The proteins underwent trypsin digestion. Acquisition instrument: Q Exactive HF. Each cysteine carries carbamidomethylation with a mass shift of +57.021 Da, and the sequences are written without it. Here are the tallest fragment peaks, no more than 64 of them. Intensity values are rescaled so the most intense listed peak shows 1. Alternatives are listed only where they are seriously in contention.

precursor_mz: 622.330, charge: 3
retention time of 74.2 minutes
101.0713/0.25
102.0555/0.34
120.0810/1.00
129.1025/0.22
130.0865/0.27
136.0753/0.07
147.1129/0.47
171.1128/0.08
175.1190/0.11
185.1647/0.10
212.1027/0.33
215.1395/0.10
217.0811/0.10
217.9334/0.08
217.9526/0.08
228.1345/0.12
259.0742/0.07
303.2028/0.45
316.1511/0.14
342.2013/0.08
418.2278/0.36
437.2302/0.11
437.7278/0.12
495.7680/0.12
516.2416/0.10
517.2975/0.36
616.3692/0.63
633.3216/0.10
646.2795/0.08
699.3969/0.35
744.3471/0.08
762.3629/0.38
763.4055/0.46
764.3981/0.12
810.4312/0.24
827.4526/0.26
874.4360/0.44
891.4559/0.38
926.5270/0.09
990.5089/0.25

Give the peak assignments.
147.11 → y1 +K
303.20 → y3 +GV
418.23 → y4 +D
517.30 → y5 +V
616.37 → y6 +V
763.41 → y7 +M[+15.9949]
891.46 → y8 +Q
495.77 → y9(2+) +V
171.11 → b2 +LG
633.32 → b6
762.36 → b7 +E
129.10 → y1-18
130.09 → y1-17
874.44 → y8-17
437.23 → y8-18(2+)
437.73 → y8-17(2+)
926.53 → y9-64
516.24 → b5-18
744.35 → b7-18
217.08 → SE internal
228.13 → VQ internal
316.15 → SEV internal
342.20 → VEL internal
101.07 → imm Q
102.06 → imm E
120.08 → imm F

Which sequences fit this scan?
LGFSEVELVQM[+15.9949]VVDGVK (99%)

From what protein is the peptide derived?
Creatine kinase B-type (Ckb, Q04447), residues 342 to 358.

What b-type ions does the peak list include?
b2, b6 and b7.